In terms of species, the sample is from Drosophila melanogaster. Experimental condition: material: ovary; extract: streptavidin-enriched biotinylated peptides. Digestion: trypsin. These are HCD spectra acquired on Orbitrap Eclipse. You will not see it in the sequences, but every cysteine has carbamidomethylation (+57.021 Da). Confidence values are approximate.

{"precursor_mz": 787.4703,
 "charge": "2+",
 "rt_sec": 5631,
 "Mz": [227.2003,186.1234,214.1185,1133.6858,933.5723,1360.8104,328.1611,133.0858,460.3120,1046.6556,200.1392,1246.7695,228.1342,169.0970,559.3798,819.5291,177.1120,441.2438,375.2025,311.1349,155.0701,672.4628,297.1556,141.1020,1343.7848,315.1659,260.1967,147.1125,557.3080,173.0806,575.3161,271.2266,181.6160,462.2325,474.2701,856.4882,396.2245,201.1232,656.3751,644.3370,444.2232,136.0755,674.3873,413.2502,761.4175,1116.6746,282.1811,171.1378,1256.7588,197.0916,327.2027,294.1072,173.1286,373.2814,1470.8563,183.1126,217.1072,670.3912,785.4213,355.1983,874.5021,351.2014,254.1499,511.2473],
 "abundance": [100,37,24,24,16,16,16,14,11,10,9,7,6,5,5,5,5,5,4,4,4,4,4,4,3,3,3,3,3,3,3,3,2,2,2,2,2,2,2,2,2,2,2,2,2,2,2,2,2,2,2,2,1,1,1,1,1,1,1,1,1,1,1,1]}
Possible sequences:
* NVNLSINFLVSLLK 0.99
Theoretical neutral mass: 1572.9239 Da
Protein: Large ribosomal subunit protein uL1 (RpL10Ab, Q9VTP4)
Position in protein: 182-195
Species: Drosophila melanogaster
Precursor neutral mass: 1572.926 Da
Assigned peaks: 147.1125 is y1 | 173.1286 is LS-CO internal | 183.1126 is LS-H2O internal | 186.1234 is a2 | 197.0916 is b2-NH3 | 200.1392 is NL-CO internal | 201.1232 is LS internal | 214.1185 is b2 | 228.1342 is NL internal | 260.1967 is y2 | 297.1556 is NLS-H2O internal | 311.1349 is b3-NH3 | 315.1659 is NLS internal | 327.2027 is VNL internal | 328.1611 is b3 | 373.2814 is y3 | 375.2025 is INF internal | 413.2502 is a4 | 441.2438 is b4 | 460.3120 is y4 | 462.2325 is SINF internal | 474.2701 is NFLV internal | 511.2473 is b5-NH3 | 559.3798 is y5 | 672.4628 is y6 | 819.5291 is y7 | 933.5723 is y8 | 1046.6556 is y9 | 1116.6746 is y10-NH3 | 1133.6858 is y10 | 1246.7695 is y11 | 1343.7848 is y12-NH3 | 1360.8104 is y12